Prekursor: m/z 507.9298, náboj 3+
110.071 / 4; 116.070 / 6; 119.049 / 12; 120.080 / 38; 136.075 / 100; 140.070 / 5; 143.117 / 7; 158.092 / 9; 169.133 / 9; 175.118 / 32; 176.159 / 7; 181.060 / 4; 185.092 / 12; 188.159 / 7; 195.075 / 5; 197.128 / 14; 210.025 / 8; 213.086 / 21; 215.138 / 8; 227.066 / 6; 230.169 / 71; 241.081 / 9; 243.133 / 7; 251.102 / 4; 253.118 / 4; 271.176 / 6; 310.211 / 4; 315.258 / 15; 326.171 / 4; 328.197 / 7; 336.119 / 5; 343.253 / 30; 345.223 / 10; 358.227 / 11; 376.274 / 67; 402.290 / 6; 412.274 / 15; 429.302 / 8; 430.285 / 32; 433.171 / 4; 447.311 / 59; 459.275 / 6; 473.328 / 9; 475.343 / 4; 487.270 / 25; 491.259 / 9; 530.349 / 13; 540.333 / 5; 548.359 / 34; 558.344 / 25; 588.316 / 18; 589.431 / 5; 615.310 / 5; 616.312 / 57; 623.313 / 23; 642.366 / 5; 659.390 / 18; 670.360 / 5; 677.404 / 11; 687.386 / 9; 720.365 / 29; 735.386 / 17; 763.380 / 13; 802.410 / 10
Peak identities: 175.118 -> y1; 345.223 -> y3; 623.313 -> y5; 720.365 -> y6; 343.253 -> b1; 430.285 -> b2; 558.344 -> b3; 687.386 -> b4; 802.410 -> b5; 158.092 -> y1-NH3; 271.176 -> y2-NH3; 328.197 -> y3-NH3; 491.259 -> y4-NH3; 412.274 -> b2-H2O; 540.333 -> b3-H2O; 670.360 -> b4-NH3; 315.258 -> a1; 402.290 -> a2; 530.349 -> a3; 659.390 -> a4; 336.119 -> DYG internal; 433.171 -> PDYG internal; 136.075 -> immonium Y; 230.169 -> intact tag
Top candidate: (tmt)-LSQEDPDYGIR, 0.99
Chemical formula: C63[13C]4H105N16[15N]O23
Theoretical neutral mass: 1520.7674 Da
Matched intensity: 46%
Backbone bonds with an ion: 8 of 10
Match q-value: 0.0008
From protein: Catalase (CAT, P04040)
Taxon: Homo sapiens
Residues the ladder does not order: D7-Y8, G9-I10

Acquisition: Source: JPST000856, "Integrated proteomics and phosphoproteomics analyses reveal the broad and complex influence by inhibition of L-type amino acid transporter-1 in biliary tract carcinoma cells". The analysed material came from Homo sapiens. Sample conditions: strain: KKU-213; material: biliary tract cancer cells; extract: whole proteome. Digestion protease: trypsin. Tandem mass spectra were obtained on Q Exactive.